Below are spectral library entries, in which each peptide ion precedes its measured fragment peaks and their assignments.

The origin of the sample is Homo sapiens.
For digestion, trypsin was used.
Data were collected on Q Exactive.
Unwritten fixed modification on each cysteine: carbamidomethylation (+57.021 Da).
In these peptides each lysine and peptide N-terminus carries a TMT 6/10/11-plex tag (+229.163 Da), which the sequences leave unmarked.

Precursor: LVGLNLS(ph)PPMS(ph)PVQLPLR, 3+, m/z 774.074
m/z 139.087, Int. 3
m/z 167.082, Int. 8
m/z 169.134, Int. 2
m/z 175.119, Int. 7 y1
m/z 195.077, Int. 4
m/z 230.170, Int. 4 whole tag
m/z 252.170, Int. 10
m/z 280.165, Int. 3
m/z 315.259, Int. 2 a1
m/z 325.187, Int. 2 int(PVQ)
m/z 332.160, Int. 2
m/z 343.255, Int. 6 b1
m/z 368.229, Int. 3 y3-NH3
m/z 385.255, Int. 17 y3
m/z 395.175, Int. 6
m/z 442.324, Int. 7 b2
m/z 446.275, Int. 5 y8-H3PO4++
m/z 480.808, Int. 74
m/z 489.320, Int. 100
m/z 494.309, Int. 4
m/z 498.340, Int. 17 y4
m/z 503.318, Int. 23
m/z 584.434, Int. 4 a4
m/z 608.849, Int. 14 y11-H3PO4++
m/z 612.428, Int. 17 b4
m/z 626.398, Int. 11 y5
m/z 629.454, Int. 6
m/z 643.358, Int. 4
m/z 651.873, Int. 13
m/z 657.835, Int. 16 y11++
m/z 699.894, Int. 4
m/z 709.088, Int. 8
m/z 726.471, Int. 40 b5
m/z 813.963, Int. 4
m/z 822.518, Int. 36 y7
m/z 891.541, Int. 12 y8-H3PO4
m/z 908.575, Int. 23 b7-H3PO4
m/z 1022.579, Int. 11 y9-H3PO4
m/z 1119.633, Int. 54 y10-H3PO4
m/z 1137.645, Int. 8
Probability correct: 0.99